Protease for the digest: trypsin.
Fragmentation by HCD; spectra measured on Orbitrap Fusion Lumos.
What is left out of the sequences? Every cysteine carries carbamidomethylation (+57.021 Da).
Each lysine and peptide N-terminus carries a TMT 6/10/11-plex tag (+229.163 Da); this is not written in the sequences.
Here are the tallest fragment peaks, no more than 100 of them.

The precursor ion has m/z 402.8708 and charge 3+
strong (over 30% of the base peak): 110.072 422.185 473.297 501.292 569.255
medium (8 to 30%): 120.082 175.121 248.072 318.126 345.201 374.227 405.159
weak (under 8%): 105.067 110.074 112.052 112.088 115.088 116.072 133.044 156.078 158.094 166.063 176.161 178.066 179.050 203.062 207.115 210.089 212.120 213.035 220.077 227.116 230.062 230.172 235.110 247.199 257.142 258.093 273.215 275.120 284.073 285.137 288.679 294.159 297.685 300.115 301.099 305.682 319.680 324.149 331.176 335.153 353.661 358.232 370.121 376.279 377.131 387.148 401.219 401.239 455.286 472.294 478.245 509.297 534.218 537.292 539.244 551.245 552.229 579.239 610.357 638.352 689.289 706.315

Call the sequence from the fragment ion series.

Precursor neutral mass is 1205.591 Da (m/z 402.8708, charge state 3+).

Start at 19.018 (water plus a proton) and follow the y series from the C-terminus:
y1 175.121: +156.103 = R
y2 335.153: +160.032 = C(+57.02)
y3 422.185: +87.032 = S
y4 569.255: +147.070 = F
y5 706.315: +137.060 = H
Last y ion to MH+: 500.28 = maybe D + R, after taking off the terminal +229.16; order not shown

b series | from N-terminus | start H+ (1.007):
b1 345.201: +344.194 = D with the terminal +229.16
b? 501.292: +156.091 = maybe R, or G + V; order not shown
b? 638.352: +137.060 = H

Partial sequence: D[156.091]HFSCR.

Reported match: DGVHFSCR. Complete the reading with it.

156.091 = GV (calculated 156.090)
Peptide mass: 1205.581 Da (calculated).

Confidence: 0.99
Ions assigned:
110.072,Imm-H
112.088,Imm-R-NH3
120.082,Imm-F
133.044,Imm-C(cam)
158.094,y1-NH3
175.121,y1
207.115,int(FS-CO)
220.077,int(SC-CO)
230.062,int(SC-H2O)
230.172,intact tag
235.110,int(FS)
248.072,int(SC)
257.142,int(HF-CO)
285.137,int(HF)
294.159,int(GVH)
318.126,y2-NH3
319.680,b4 2+
335.153,y2
345.201,b1
353.661,y5 2+
374.227,a2
405.159,y3-NH3
422.185,y3
473.297,a3
501.292,b3
551.245,y4-H2O
552.229,y4-NH3
569.255,y4
610.357,a4
638.352,b4
689.289,y5-NH3
706.315,y5